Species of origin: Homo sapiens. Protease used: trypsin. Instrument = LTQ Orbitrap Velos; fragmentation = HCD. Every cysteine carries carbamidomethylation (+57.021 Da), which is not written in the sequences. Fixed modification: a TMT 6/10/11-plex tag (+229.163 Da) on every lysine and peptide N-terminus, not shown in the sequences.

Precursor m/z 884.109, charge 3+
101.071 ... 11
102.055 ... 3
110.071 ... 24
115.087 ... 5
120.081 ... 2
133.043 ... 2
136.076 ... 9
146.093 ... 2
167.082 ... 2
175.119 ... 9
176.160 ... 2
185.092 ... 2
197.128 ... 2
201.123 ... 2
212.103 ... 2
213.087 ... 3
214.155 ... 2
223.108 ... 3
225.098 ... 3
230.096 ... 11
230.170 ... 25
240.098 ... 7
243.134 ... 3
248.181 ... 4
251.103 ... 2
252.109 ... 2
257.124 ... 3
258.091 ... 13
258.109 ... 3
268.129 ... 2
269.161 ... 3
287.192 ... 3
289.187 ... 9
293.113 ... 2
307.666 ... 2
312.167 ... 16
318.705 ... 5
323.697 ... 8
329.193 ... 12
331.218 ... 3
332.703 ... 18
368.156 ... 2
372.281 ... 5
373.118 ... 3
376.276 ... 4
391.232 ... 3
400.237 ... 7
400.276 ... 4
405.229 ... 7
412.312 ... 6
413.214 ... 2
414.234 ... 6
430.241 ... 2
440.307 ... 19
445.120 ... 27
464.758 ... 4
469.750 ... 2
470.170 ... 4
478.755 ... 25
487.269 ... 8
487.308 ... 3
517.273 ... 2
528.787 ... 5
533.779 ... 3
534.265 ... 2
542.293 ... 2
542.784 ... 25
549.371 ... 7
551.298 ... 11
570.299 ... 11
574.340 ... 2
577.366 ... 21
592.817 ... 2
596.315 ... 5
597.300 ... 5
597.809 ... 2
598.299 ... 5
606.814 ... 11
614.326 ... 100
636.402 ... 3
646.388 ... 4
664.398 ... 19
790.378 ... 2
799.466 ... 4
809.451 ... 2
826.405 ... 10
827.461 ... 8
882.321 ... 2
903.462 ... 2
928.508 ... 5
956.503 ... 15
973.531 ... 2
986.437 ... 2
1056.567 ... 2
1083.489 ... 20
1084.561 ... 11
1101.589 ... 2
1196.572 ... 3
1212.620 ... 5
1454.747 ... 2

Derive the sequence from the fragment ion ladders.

The precursor sits at m/z 884.109 with charge 3+, so the neutral mass is 2649.305 Da.

y series, read from the C-terminus, beginning at water plus a proton (19.018):
y1 175.119: +156.101 = R
y3 329.193: +154.074 = a gap (could be G + P, in either order)
y4 430.241: +101.048 = T
y5 517.273: +87.032 = S
y6 614.326: +97.053 = P
y8 826.405: +212.079 = a gap (could be D + P, in either order)
y9 986.437: +160.032 = C(+57.02)
y10 1083.489: +97.052 = P
y11 1196.572: +113.083 = L/I
How far from the last y ion to MH+? 1453.74 = a stretch of undetermined residues

b ions read from the N-terminal end; the starting point is a proton (1.007):
b2 440.307: +439.300 = a gap (could be L/I + P, after taking off the terminal +229.16, in either order)
b3 577.366: +137.059 = H
b4 664.398: +87.032 = S
b5 827.461: +163.063 = Y
b6 956.503: +129.042 = E
b7 1084.561: +128.058 = Q
b8 1212.620: +128.059 = Q
b10 1454.747: +242.127 = a gap (could be E + L/I, in either order)

These steps get as far as <gap 439.300>HSYEQQ<gap 242.127>LPC<gap 212.079>PST<gap 154.074>R, leaving the gaps open. Read L as L or I.

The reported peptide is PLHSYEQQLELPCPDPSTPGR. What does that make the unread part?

439.300 Da is (tmt)-PL, whose residues add up to 439.300.
242.127 Da is LE, whose residues add up to 242.127.
212.079 Da is PD, whose residues add up to 212.080.
154.074 Da is PG, whose residues add up to 154.074.
Calculated mass 2649.306 Da; observed 2649.305 Da.

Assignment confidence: high
Marked peaks:
101.071 → immonium Q
102.055 → immonium E
110.071 → immonium H
133.043 → immonium C(cam)
136.076 → immonium Y
167.082 → PS-H2O internal
175.119 → y(1)
185.092 → PS internal
213.087 → PD internal
223.108 → SY-CO internal
225.098 → HS internal
230.096 → PC-CO internal
230.170 → cleaved tag
240.098 → EQ-H2O internal
243.134 → LE internal
251.103 → SY internal
257.124 → QQ internal
258.091 → PC internal
258.109 → EQ internal
289.187 → b(3)²⁺
293.113 → YE internal
307.666 → y(6)²⁺
312.167 → y(3)-NH3
323.697 → b(4)-H2O²⁺
329.193 → y(3)
332.703 → b(4)²⁺
373.118 → CPD internal
405.229 → b(5)-H2O²⁺
412.312 → a(2)
413.214 → y(4)-NH3
414.234 → b(5)²⁺
430.241 → y(4)
440.307 → b(2)
469.750 → b(6)-H2O²⁺
470.170 → PCPD internal
478.755 → b(6)²⁺
517.273 → y(5)
533.779 → b(7)-H2O²⁺
542.784 → b(7)²⁺
549.371 → a(3)
577.366 → b(3)
596.315 → y(6)-H2O
597.300 → y(6)-NH3
597.809 → b(8)-H2O²⁺
598.299 → b(8)-NH3²⁺
606.814 → b(8)²⁺
614.326 → y(6)
636.402 → a(4)
646.388 → b(4)-H2O
664.398 → b(4)
799.466 → a(5)
809.451 → b(5)-H2O
826.405 → y(8)
827.461 → b(5)
928.508 → a(6)
956.503 → b(6)
986.437 → y(9)
1056.567 → a(7)
1083.489 → y(10)
1084.561 → b(7)
1196.572 → y(11)
1212.620 → b(8)
1454.747 → b(10)